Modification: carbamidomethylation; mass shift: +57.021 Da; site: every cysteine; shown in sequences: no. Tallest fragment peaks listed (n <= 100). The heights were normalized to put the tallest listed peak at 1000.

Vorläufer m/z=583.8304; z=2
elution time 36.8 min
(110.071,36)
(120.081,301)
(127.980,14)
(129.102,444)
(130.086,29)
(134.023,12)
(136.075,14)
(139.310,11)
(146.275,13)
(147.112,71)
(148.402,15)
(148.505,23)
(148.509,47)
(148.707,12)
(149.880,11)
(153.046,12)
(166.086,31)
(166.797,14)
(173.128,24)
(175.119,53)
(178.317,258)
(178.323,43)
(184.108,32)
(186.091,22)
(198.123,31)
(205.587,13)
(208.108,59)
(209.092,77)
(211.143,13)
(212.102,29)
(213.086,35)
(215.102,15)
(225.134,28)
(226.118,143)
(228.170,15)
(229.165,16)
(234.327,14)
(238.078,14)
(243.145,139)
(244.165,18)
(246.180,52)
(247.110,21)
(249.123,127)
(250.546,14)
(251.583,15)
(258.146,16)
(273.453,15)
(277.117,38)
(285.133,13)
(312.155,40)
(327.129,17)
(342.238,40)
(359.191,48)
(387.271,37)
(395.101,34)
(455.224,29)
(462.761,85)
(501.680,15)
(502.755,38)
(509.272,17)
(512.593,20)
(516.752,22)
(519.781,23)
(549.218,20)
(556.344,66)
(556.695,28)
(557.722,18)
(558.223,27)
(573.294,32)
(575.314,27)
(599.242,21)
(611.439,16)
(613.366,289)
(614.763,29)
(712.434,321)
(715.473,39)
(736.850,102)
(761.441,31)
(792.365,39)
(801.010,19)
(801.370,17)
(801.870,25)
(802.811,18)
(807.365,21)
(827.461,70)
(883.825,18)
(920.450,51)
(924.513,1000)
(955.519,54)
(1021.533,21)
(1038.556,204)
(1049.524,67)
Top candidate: KNPDVPELVR 99%
Error: +0.6 ppm
Cleavages seen: 7 of 9
Measured neutral mass: 1165.646 Da
Ion assignments: 175.119 y1; 184.108 NP-CO internal; 212.102 NP internal; 213.086 PD internal; 215.102 DV internal; 225.134 b2-H2O; 226.118 b2-NH3; 243.145 b2; 312.155 PDV internal; 327.129 NPD internal; 387.271 y3; 455.224 b4; 462.761 y8^2; 519.781 y9^2; 575.314 p-NH3^2; 613.366 y5; 712.434 y6; 827.461 y7; 924.513 y8; 1021.533 y9-NH3; 1038.556 y9

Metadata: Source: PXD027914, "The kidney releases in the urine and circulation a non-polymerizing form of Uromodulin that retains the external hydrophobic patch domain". Sample conditions: organism: Homo sapiens; method: Orbitrap Fusion Lumos, trypsin digest, EThcD. Protease used: trypsin. How were the ions fragmented? By HCD.